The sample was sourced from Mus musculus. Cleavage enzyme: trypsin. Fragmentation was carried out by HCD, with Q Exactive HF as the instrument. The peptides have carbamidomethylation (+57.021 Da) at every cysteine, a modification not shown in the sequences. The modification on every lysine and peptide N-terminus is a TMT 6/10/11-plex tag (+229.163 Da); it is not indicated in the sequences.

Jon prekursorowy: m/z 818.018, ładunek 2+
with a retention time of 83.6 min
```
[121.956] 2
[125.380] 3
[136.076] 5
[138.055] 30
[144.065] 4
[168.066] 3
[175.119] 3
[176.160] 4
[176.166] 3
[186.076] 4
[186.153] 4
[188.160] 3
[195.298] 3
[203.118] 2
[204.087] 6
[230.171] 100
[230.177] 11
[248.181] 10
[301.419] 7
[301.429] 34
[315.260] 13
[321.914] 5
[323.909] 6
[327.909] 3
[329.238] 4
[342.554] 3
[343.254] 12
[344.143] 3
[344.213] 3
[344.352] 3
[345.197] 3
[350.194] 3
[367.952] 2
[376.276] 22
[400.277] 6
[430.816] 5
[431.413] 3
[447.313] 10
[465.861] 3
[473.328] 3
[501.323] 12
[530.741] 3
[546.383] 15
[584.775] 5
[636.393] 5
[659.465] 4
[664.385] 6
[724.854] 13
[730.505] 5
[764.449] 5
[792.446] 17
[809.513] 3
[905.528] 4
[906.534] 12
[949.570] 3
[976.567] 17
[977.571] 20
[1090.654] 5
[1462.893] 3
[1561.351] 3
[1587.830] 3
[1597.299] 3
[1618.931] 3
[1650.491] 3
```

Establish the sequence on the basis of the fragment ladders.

The uncharged mass of the precursor at m/z 818.018 (2+) is 1634.021 Da.

y series from the C-terminal end, starting value H2O + H+ (19.018):
y1 376.276: +357.258 = K(+229.16)
y2 447.313: +71.037 = A
y3 546.383: +99.070 = V
y4 659.465: +113.082 = L/I
y5 730.505: +71.040 = A
From: last y ion; to: whole peptide (MH+); difference: 904.52 = a stretch that the mass alone does not identify

Starting from a proton (1.007), the b series reads from the N-terminus:
b1 343.254: +342.247 = L/I with the terminal +229.16
b2 400.277: +57.023 = G
b3 501.323: +101.046 = T
b4 664.385: +163.062 = Y
b5 792.446: +128.061 = Q
b6 905.528: +113.082 = L/I
b7 976.567: +71.039 = A

Result: IGTYQLAIVAK, 1634.017 Da (calculated). These steps cannot tell L from I.

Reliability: firm, 99%
Peak labels: 376.28 is y1; 447.31 is y2; 546.38 is y3; 659.47 is y4; 730.51 is y5; 343.25 is b1; 400.28 is b2; 501.32 is b3; 664.39 is b4; 792.45 is b5; 905.53 is b6; 976.57 is b7; 315.26 is a1; 473.33 is a3; 636.39 is a4; 764.45 is a5; 136.08 is immonium Y; 230.17 is intact tag; 977.57 is b7 M+1